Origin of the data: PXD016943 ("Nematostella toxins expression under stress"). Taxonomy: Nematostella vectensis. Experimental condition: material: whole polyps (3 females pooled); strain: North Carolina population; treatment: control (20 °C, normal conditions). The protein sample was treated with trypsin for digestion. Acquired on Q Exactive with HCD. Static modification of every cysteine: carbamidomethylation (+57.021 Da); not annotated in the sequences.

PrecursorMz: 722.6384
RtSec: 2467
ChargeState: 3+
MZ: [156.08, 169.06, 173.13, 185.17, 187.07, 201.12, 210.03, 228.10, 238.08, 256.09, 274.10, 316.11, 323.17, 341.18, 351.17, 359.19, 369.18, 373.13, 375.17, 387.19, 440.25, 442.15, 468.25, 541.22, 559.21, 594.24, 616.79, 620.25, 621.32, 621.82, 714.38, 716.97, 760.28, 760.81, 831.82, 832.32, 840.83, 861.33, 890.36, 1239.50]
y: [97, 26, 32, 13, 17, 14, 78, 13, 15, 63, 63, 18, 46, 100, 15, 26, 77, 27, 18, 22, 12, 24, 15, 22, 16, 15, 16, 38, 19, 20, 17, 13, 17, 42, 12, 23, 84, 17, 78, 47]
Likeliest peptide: EGSIVCGSHPGSHTSNWGCH 99%
Mods: only the fixed ones
Molecular formula: C88H128N30O31S2
Precursor error: +6.0 ppm
Cleavages seen: 12 of 19
Precursor neutral mass: 2164.893 Da
Peptide ends: one end was not made by the enzyme
Identified fragments: y(1) 156.08 | b(2)-H2O 169.06 | internal-SI-CO 173.13 | b(2) 187.07 | internal-SI 201.12 | b(3)-H2O 256.09 | b(3) 274.10 | y(2) 316.11 | a(4) 359.19 | b(4)-H2O 369.18 | y(3) 373.13 | b(4) 387.19 | internal-CGSH 442.15 | b(5)-H2O 468.25 | y(4) 559.21 | y(11)++ 620.25 | y(6) 760.28 | y(14)++ 760.81 | y(15)-H2O++ 831.82 | y(15)-NH3++ 832.32 | y(15)++ 840.83 | y(7) 861.33 | y(16)++ 890.36 | y(11) 1239.50